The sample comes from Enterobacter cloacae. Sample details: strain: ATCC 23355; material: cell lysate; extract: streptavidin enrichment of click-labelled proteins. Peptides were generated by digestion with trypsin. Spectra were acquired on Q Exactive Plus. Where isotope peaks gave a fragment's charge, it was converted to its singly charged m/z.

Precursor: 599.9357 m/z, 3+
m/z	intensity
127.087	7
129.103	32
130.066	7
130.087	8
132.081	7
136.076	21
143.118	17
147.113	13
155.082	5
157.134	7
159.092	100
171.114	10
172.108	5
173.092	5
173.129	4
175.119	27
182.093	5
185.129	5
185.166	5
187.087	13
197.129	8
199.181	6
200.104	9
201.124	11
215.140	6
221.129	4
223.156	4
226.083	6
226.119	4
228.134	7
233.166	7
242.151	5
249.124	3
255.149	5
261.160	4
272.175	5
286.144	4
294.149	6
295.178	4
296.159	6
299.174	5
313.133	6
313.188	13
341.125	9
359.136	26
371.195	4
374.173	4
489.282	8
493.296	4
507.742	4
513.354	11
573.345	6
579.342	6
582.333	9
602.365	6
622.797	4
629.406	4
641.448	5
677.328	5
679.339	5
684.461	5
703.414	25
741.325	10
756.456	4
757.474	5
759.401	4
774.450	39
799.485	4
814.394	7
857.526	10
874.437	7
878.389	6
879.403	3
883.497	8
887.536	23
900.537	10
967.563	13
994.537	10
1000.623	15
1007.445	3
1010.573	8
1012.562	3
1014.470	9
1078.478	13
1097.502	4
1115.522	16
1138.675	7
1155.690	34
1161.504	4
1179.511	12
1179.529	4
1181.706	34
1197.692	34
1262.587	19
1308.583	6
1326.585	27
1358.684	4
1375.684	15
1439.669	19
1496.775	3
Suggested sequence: DGWLFTAEHTQSMM(+15.99)K (fairly confident); DGWLFTAEHTQSM(+15.99)MK (doubtful)
Calculated mass: 1796.7862 Da | Matched intensity: 35% | Bonds covered: 8 of 14 | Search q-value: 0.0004 | From protein: Maltoporin (lamB, A0AAW6NPT5) | Residues: 240-254 | Measured neutral mass: 1796.785 Da
Explained peaks under the best match: 147.113 is y1 +K, 294.149 is y2 +M(+15.99), 741.325 is y6, 878.389 is y7 +H, 1078.478 is y9 +AE, 1179.511 is y10 +T, 1326.585 is y11 +F, 1439.669 is y12 +L, 359.136 is b3 +DGW, 129.103 is y1-H2O, 130.087 is y1-NH3, 677.328 is y6-CH4SO, 814.394 is y7-CH4SO, 1014.470 is y9-CH4SO, 1115.522 is y10-CH4SO, 1161.504 is y10-H2O, 1262.587 is y11-CH4SO, 1308.583 is y11-H2O, 1375.684 is y12-CH4SO, 341.125 is b3-H2O, 159.092 is imm. W, 879.403 is y7 13C